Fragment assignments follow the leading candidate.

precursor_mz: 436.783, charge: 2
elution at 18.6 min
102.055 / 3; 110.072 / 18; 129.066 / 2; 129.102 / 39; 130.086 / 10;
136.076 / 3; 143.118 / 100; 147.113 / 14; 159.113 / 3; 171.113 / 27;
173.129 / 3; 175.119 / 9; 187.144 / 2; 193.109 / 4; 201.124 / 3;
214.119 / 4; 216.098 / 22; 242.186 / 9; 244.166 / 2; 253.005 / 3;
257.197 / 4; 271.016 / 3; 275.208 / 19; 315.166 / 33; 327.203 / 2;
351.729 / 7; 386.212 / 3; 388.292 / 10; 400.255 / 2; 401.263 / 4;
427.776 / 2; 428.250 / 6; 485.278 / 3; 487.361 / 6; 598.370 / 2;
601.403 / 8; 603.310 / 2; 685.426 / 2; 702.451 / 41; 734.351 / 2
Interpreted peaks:
  147.113 y1
  275.208 y2
  388.292 y3
  487.361 y4
  601.403 y5
  702.451 y6
  351.729 y6²⁺
  401.263 y7²⁺
  171.113 b2
  129.102 y1-H2O
  130.086 y1-NH3
  257.197 y2-H2O
  685.426 y6-NH3
  143.118 a2
  244.166 a3
  427.776 p-H2O²⁺
  173.129 int(VT-CO)
  201.124 int(VT)
  214.119 int(NV)
  216.098 int(TN)
  242.186 int(IK)
  315.166 int(VTN)
  327.203 int(NVI)
  428.250 int(TNVI)
Sequences that fit:
1) AVTNVIKK (99%)
Formula: C39H73N11O11
Matched intensity: 85%
Backbone bonds with an ion: 7 of 7
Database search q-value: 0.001
Neutral mass: 871.551 Da
Order not fixed by the main ion series: none

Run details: Material from Macrostomum lignano was analysed. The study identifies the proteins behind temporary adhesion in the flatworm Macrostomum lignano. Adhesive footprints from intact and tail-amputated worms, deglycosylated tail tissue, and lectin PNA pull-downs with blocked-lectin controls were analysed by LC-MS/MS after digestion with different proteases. Conditions of this sample: strain: DV1. The digestion used trypsin. Spectra from Q Exactive, fragmentation method HCD.